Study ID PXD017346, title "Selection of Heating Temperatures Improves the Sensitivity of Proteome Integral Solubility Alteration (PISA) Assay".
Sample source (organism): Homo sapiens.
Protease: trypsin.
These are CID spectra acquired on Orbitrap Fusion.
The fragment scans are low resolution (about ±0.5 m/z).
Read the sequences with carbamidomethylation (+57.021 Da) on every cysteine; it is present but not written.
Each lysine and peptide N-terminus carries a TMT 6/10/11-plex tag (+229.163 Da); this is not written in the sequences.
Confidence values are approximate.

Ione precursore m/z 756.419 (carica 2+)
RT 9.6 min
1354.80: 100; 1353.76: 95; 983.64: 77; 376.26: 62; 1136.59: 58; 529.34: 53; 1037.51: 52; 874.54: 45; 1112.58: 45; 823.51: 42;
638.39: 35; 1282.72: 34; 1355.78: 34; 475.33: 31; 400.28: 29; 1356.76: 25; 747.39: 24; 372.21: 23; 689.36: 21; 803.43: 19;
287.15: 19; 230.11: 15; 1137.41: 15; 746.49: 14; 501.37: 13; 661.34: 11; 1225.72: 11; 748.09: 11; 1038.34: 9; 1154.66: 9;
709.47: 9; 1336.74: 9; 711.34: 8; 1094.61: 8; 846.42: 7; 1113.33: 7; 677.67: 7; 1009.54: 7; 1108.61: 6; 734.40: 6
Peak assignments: 376.26 = y(1) +K, 475.33 = y(2) +V, 638.39 = y(3) +Y, 709.47 = y(4) +A, 823.51 = y(6) +GG, 983.64 = y(7) +C, 1112.58 = y(8) +E, 1225.72 = y(9) +I, 287.15 = b(1) +G, 400.28 = b(2) +I, 529.34 = b(3) +E, 689.36 = b(4) +C, 746.49 = b(5) +G, 803.43 = b(6) +G, 874.54 = b(7) +A, 1037.51 = b(8) +Y, 1136.59 = b(9) +V, 1094.61 = y(8)-H2O, 372.21 = a(2), 501.37 = a(3), 661.34 = a(4), 846.42 = a(7), 1009.54 = a(8), 1108.61 = a(9), 747.39 = parent-H2O++, 1038.34 = b(8) 13C, 1137.41 = b(9) 13C
Candidate sequences: {"GIECGGAYVK": "99%"}
Modifications: only the fixed ones
Molecular formula: C61[13C]8H112N14[15N]2O19S
Matched intensity: 67%
Protein match: Calnexin (CANX, P27824)
Protein positions: 157-166
Organism: Homo sapiens
Observed mass: 1510.823 Da